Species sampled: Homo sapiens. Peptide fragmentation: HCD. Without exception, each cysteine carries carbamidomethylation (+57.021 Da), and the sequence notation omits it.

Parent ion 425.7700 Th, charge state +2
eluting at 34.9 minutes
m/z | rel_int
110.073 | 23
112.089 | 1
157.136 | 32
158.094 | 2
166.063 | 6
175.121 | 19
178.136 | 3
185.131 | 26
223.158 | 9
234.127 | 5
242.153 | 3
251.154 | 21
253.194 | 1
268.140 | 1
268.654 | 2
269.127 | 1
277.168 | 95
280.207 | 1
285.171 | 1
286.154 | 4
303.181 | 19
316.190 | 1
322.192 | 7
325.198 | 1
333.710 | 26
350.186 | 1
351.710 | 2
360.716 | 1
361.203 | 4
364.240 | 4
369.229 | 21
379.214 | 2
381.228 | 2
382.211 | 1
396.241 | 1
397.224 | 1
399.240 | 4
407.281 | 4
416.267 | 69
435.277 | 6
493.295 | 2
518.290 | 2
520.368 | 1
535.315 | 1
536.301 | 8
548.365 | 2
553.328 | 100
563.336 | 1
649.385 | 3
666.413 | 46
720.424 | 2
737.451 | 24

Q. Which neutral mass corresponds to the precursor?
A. By the relation M = (m/z − 1.00728) × 2, M is 849.525 Da.

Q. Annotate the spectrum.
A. 110.073 immonium H, 112.089 immonium R-NH3, 157.136 a2, 158.094 y1-NH3, 175.121 y1, 185.131 b2, 223.158 int. IH-CO, 242.153 int. LQ, 251.154 int. IH, 268.654 y4-NH3^2, 277.168 y4^2, 280.207 b3-H2O, 285.171 y2-H2O, 286.154 y2-NH3, 303.181 y2, 322.192 int. AIH, 325.198 y5-NH3^2, 333.710 y5^2, 360.716 y6-NH3^2, 364.240 int. IHL, 369.229 y6^2, 379.214 int. HLQ, 399.240 y3-NH3, 407.281 a4, 416.267 y3, 435.277 b4, 520.368 a5, 535.315 y4-H2O, 536.301 y4-NH3, 548.365 b5, 553.328 y4, 649.385 y5-NH3, 666.413 y5, 720.424 y6-NH3, 737.451 y6

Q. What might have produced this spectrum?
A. LAIHLQR [0.99]

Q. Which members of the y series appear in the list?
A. y1, y2, y3, y4, y5 and y6.

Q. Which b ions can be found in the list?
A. b2, b4 and b5.

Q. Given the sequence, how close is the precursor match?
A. Compared with the calculated m/z (425.7665), the error amounts to +8.2 ppm.